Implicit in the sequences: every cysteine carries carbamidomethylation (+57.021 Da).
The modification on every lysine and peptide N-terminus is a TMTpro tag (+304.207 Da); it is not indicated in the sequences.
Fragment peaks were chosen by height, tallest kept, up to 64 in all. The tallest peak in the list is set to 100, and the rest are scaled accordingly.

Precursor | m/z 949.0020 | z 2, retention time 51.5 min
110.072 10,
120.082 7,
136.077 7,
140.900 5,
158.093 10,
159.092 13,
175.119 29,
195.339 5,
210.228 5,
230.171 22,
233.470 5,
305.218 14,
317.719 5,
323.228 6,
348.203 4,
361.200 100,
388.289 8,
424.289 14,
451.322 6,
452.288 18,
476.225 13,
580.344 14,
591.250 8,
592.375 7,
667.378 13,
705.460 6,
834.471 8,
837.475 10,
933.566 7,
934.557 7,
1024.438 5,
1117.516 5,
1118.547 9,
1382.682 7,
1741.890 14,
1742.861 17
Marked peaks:
175.119 y1
361.200 y2
476.225 y3
591.250 y4
1117.516 y9
452.288 b1
580.344 b2
667.378 b3
837.475 b5
158.093 y1-NH3
424.289 a1
120.082 imm F
159.092 imm W
305.218 tag ion
Putative peptide: FQSIGIQVEDDWR
Chance of being right: 90%
Alternative assignments: none
PTMs: only the fixed ones
Chemical formula: C79[13C]7H130N20[15N]2O26
Calculated mass: 1895.9702 Da
Cleavages seen: 9 of 12
Source protein: Disks large-associated protein 4 (Dlgap4, B1AZP2)
Organism: Mus musculus
Measured neutral mass: 1895.989 Da

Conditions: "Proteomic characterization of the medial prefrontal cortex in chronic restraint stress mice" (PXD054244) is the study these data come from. The sample under study is from Mus musculus. Sample details: material: medial prefrontal cortex. Proteins were subjected to digestion with trypsin. Acquired on Orbitrap Fusion Lumos.